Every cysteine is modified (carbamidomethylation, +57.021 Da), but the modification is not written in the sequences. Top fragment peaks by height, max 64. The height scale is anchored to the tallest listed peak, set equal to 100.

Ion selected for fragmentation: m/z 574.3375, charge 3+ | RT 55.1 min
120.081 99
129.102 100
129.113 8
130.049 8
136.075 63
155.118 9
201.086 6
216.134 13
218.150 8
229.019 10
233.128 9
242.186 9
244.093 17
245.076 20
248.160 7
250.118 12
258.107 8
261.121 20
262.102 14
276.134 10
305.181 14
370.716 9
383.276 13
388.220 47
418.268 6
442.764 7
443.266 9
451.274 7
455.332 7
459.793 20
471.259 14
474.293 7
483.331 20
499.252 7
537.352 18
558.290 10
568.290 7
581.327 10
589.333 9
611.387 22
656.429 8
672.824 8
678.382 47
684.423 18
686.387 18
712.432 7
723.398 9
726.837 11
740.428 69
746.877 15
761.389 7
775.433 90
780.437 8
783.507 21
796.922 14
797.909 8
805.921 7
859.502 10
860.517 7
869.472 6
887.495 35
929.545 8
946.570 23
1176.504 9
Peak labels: 218.150 y2; 305.181 y3; 418.268 y4; 581.327 y5; 678.382 y6; 775.433 y7; 388.220 y7^2+; 783.507 b7; 946.570 b8; 929.545 b8-NH3; 471.259 internal PPYI; 558.290 internal PPYIS; 589.333 internal PYISK; 686.387 internal PPYISK; 136.075 Y immonium
Top candidate: KVKITVNYPPYISKA, 99%
PTMs: none | Formula: C82H133N19O21 | Precursor mass error: -1.0 ppm | From protein: Opioid-binding protein/cell adhesion molecule (OPCML, Q14982) | Position in protein: 215-229 | Measured neutral mass: 1719.991 Da | Residues the ladder does not order: K1-N7, K14-A15
Apparently also in the isolation window: KLAGIQEFQD (2+, m/z 574.80): 242.186 b2; 262.102 y2; 483.331 b5; 611.387 b6; 740.428 b7; 887.495 b8

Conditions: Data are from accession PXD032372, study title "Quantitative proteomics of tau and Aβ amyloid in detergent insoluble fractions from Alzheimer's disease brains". Sample: Homo sapiens. The sample: material: frontal cortex; clinical group: Alzheimer's disease. Digested with Lys-N. Spectra were acquired by HCD fragmentation; the instrument was Orbitrap Eclipse.